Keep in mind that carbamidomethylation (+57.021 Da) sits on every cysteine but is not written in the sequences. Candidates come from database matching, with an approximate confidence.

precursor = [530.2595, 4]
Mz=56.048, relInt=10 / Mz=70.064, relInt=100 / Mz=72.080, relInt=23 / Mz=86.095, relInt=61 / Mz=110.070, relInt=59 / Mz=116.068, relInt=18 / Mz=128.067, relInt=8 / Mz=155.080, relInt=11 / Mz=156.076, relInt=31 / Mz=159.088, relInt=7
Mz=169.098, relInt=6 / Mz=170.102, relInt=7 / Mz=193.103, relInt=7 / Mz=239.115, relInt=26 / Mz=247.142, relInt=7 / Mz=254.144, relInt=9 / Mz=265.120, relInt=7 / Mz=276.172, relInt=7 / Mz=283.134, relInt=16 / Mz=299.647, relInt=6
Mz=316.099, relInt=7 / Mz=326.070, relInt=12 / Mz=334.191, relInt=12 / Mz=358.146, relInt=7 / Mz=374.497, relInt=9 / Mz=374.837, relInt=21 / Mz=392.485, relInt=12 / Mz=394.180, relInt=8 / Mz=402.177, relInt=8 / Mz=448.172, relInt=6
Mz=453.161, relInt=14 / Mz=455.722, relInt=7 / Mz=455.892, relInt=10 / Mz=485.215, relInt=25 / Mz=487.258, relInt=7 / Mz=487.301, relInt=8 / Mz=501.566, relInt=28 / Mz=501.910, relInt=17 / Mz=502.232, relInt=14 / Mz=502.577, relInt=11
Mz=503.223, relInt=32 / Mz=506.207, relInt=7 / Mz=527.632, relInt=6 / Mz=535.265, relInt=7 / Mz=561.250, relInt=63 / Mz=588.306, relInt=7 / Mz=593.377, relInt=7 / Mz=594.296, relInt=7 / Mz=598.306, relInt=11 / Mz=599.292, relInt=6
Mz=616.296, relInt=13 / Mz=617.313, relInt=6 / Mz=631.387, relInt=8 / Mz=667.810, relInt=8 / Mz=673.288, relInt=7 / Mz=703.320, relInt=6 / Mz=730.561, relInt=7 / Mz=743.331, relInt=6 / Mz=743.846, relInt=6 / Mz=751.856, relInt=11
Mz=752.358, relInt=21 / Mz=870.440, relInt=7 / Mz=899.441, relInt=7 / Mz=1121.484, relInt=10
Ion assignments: y1 +H at 156.08, y3 +HC at 453.16, y9 at 1121.48, y9(2+) at 561.25, y9(3+) at 374.50, y11(2+) +NV at 667.81, y12(2+) +A at 703.32, y13(2+) +P at 751.86, y13(3+) at 501.57, b2 +HT at 239.12, b3 +Y at 402.18, b4 +T at 503.22, y13-17(2+) at 743.33, b4-18 at 485.22, b5-18 at 598.31, int(PG) at 155.08, int(PA) at 169.10, int(TY) at 265.12, Imm-P at 70.06, Imm-V at 72.08, Imm-L/I at 86.10, Imm-H at 110.07
Best candidate: HTYTIPANVPGTHLYHCH [99%]
Mods: only the fixed ones; Share of listed intensity explained: 59%; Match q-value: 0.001; Protein match: Membrane protein (aniA, I3R6M2); Location: 171-188; Species: Haloferax mediterranei

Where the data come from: Organism of origin: Haloferax mediterranei ATCC 33500. The sample: strain: R-4 (ATCC 33500); material: membrane fraction (detergent micelles); genotype: wild type; treatment: anaerobic with 50 mM nitrate (denitrifying); time: 6 days anaerobic incubation; medium: 20% salt water with 0.5% yeast extract; extract: Triton X-100 solubilised membrane proteins; method: reversed-phase peptide LC, positive ESI QTOF, Auto MS/MS. Protease for the digest: trypsin. The peptide ions were fragmented by CID.